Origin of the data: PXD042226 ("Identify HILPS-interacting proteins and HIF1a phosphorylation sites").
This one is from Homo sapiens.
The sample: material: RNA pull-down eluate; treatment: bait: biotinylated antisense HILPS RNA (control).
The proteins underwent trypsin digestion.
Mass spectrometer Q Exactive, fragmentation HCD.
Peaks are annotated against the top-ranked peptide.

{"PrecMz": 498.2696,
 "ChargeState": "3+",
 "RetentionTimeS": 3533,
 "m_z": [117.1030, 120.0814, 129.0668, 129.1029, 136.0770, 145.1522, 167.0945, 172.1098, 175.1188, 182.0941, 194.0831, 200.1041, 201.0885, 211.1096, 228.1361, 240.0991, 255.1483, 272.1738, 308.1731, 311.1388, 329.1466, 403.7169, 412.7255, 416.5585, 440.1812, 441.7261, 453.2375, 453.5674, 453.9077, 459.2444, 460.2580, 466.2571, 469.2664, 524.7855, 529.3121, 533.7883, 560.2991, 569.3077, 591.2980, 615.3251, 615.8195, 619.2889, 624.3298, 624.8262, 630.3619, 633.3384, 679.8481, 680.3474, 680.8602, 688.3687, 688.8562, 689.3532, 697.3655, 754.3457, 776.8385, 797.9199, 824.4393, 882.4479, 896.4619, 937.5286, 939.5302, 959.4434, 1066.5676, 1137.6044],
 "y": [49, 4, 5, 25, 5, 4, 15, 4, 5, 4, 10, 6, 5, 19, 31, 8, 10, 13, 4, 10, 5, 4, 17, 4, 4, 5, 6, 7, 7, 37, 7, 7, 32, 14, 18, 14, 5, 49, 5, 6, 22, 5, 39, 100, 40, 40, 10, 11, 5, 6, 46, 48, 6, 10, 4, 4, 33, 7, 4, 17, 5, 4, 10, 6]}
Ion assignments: 172.1098 internal-QA-CO | 175.1188 y1 | 200.1041 internal-QA | 201.0885 internal-AE | 211.1096 b2-NH3 | 228.1361 b2 | 255.1483 y2-NH3 | 272.1738 y2 | 308.1731 internal-LH[+57.0215] | 311.1388 internal-QAE-H2O | 329.1466 internal-QAE | 403.7169 y7-H2O++ | 412.7255 y7++ | 460.2580 y8-H2O++ | 469.2664 y8++ | 524.7855 y9-H2O++ | 529.3121 y5 | 533.7883 y9++ | 560.2991 y10-H2O++ | 569.3077 y10++ | 624.3298 y11-H2O++ | 624.8262 y11-NH3++ | 630.3619 y6 | 633.3384 y11++ | 688.3687 y12-H2O++ | 688.8562 y12-NH3++ | 689.3532 y12-NH3++ isotope | 697.3655 y12++ | 824.4393 y7 | 937.5286 y8 | 1066.5676 y9 | 1137.6044 y10
Call: VQQAELH[+57.0215]TGSLPR [high]
Calculated mass: 1491.7794 Da | Precursor mass error: +5.1 ppm | Explained intensity: 68% | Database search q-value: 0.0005 | Protein: Acetyl-CoA carboxylase 1 (ACACA, Q13085) | Residues: 826-838 | Neutral mass: 1491.787 Da